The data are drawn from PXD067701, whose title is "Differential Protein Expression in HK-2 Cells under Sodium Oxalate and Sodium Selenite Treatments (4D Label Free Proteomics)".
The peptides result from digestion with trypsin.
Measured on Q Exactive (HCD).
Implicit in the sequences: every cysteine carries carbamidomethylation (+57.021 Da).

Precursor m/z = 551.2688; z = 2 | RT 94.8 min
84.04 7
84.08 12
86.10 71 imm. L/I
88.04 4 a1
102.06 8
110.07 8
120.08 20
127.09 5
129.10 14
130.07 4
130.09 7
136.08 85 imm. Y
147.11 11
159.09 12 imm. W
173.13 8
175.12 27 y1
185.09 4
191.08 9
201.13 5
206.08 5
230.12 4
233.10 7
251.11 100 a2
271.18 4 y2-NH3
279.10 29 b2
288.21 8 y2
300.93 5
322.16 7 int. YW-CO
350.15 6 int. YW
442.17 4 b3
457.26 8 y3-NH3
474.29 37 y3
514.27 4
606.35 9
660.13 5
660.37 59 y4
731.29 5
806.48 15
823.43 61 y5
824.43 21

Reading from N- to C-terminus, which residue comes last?
Arginine (R)

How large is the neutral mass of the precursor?
In daltons, 1100.523, from (m/z − 1.00728) × 2.

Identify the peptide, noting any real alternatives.
DYYWWLR 0.98

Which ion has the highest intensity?
The peak at m/z 251.11 is assigned to a2, which represents the first 2 residues (DY), charge 1+, minus CO.

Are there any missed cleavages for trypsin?
No, none.

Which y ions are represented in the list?
y1, y2, y3, y4 and y5.